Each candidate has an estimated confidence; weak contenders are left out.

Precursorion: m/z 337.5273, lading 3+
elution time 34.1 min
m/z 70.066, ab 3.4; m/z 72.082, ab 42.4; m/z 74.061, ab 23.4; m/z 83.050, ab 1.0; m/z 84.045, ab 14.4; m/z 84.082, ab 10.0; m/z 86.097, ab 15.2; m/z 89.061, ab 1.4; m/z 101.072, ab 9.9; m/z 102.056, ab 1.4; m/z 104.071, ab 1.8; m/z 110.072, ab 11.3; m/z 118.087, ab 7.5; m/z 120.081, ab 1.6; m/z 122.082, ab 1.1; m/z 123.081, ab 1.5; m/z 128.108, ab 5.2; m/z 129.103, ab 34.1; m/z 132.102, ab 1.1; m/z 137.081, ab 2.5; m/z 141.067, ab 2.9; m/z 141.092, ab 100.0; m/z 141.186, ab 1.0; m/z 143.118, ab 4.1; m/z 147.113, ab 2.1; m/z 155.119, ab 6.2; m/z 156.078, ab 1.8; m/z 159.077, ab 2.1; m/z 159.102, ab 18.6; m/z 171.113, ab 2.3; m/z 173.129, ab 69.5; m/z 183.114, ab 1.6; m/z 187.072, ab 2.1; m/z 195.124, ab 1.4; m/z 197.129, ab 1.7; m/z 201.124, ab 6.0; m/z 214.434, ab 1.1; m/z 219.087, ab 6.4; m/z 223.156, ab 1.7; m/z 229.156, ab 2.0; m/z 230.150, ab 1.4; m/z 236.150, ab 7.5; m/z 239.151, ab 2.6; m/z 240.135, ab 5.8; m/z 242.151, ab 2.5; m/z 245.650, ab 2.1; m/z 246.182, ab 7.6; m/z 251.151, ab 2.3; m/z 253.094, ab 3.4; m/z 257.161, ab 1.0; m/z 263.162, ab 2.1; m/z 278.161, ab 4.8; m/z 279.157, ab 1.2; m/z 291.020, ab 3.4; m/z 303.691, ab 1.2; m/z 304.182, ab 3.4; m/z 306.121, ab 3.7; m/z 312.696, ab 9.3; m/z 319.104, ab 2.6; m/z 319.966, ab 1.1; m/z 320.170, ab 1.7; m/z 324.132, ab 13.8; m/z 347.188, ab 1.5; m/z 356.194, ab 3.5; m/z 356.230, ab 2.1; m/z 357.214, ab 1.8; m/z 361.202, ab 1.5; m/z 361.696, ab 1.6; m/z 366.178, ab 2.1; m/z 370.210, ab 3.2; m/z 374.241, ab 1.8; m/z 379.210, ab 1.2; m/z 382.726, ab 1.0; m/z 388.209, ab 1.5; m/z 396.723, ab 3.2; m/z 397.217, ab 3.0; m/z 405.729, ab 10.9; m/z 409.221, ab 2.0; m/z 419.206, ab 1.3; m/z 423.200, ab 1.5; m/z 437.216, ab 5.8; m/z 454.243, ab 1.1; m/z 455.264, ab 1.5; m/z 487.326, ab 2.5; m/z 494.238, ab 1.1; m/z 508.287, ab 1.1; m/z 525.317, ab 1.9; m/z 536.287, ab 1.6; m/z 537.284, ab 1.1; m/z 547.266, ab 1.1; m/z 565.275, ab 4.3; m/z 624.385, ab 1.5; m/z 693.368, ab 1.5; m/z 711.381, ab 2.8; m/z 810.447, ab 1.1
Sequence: TVADHIQKV 99%
Mods: none; Elemental formula: C44H75N13O14; Theoretical neutral mass: 1009.5556 Da; Precursor error: +4.4 ppm; Cleavages seen: 8 of 8; Protein: Coatomer subunit gamma-1 (COPG1, Q9Y678); Location: 759-767; Protein's organism: Homo sapiens; Precursor neutral mass: 1009.560 Da; Residues the ladder does not order: none
Fragment matches: immonium V = 72.082, a1 = 74.061, immonium Q-NH3 = 84.045, immonium K-NH3 = 84.082, immonium L/I = 86.097, immonium Q = 101.072, immonium H = 110.072, y1 = 118.087, a2 = 173.129, b2-H2O = 183.114, b2 = 201.124, y2-NH3 = 229.156, y2 = 246.182, y5-NH3++ = 304.182, y5++ = 312.696, ADH internal = 324.132, y3-H2O = 356.230, y3-NH3 = 357.214, y6-H2O++ = 361.202, y6-NH3++ = 361.696, DHI internal = 366.178, y6++ = 370.210, y3 = 374.241, HIQ internal = 379.210, y7-H2O++ = 396.723, y7-NH3++ = 397.217, y7++ = 405.729, VADH internal = 423.200, ADHI internal = 437.216, y8++ = 455.264, y4 = 487.326, DHIQ internal = 494.238, y5 = 624.385, y7 = 810.447

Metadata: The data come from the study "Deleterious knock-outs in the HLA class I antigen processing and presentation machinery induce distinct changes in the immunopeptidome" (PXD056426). Species sampled: Homo sapiens. Sample conditions: strain: HAP1; material: cultured cells; extract: HLA class I immunopeptides (W6/32 immunoprecipitation). The analysis was done without digesting the sample with a protease. How were the spectra acquired? On Q Exactive HF, using HCD.